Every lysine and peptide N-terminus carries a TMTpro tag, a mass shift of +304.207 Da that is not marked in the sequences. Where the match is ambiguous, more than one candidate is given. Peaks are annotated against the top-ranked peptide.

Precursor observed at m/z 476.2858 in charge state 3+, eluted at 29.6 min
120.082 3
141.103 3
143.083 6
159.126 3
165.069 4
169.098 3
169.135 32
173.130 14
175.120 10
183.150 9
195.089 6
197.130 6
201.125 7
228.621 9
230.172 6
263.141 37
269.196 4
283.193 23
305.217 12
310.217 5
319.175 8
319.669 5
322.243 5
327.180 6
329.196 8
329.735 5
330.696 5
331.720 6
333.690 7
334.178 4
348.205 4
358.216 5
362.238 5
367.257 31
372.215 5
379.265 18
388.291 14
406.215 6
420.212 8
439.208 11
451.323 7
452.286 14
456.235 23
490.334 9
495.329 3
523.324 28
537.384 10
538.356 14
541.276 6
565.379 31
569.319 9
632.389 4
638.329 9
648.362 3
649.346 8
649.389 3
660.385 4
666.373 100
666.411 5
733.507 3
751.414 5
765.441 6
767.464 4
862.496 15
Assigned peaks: 523.324 -> b2 | 538.356 -> y2 | 452.286 -> b1 | 305.217 -> tag ion | 451.323 -> y1 | 330.696 -> b3^2+ | 666.411 -> y3 | 372.215 -> b4-H2O^2+ | 660.385 -> b3 | 767.464 -> y4 | 632.389 -> a3 | 495.329 -> a2 | 649.389 -> y3-NH3 | 120.082 -> immonium F
Top hit: FAHTQSK
Match confidence: 0.90
Molecular formula: C52[13C]14H105N13[15N]4O17 | Calculated mass: 1425.8225 Da | Intensity explained: 16% | Bond coverage: 6 of 6 | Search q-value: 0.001 | Source protein: Complement component C8 beta chain (C8b, Q8BH35) | Location: 284-290

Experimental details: The biological material was derived from Mus musculus. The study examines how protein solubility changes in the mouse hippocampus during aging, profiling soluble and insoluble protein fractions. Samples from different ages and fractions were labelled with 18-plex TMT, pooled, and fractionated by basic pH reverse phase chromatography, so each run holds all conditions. The sample: run type: fraction series; material: hippocampus; fraction: 7. The proteins underwent trypsin digestion. Run on Orbitrap Exploris 480, fragmented with HCD.